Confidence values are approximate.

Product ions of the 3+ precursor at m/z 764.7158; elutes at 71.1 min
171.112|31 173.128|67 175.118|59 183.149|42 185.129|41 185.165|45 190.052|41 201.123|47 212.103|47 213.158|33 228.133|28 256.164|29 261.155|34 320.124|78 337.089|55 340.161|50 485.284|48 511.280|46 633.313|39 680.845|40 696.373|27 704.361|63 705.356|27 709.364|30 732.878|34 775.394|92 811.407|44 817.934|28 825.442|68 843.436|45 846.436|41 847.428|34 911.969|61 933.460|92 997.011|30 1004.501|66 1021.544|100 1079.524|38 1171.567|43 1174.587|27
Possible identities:
* VLSLTM[Oxidation]SPDGATVASAAADETLR (highly likely)
Molecular formula: C95H162N26O37S; Calculated mass: 2291.1315 Da; Precursor mass error: -2.6 ppm; Intensity explained: 30%; Bond coverage: 8 of 22; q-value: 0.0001; Source protein: Cell division cycle protein 20 homolog (CDC20, Q12834); Position in protein: 446-468; Protein's organism: Homo sapiens
Peaks accounted for: 175.118: y1+, 633.313: y5+, 704.361: y6+, 775.394: y7+, 846.436: y8+, 933.460: y9+, 1004.501: y10+, 213.158: b2+, 1171.567: b12-H2O+, 185.165: a2+
Likely also present: GDFFPPERPQQLPHGLGGIGMGLGPGGQPIDANHLNK [z=5] - 261.155: y2+, 320.124: b3+, 696.373: y6+, 811.407: y7+, 1021.544: y9+

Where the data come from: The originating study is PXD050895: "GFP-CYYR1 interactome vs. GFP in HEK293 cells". This sample is of Homo sapiens origin. Proteolysis was carried out with trypsin. Mass spectrometer: Q Exactive HF-X. Fragmentation method: HCD.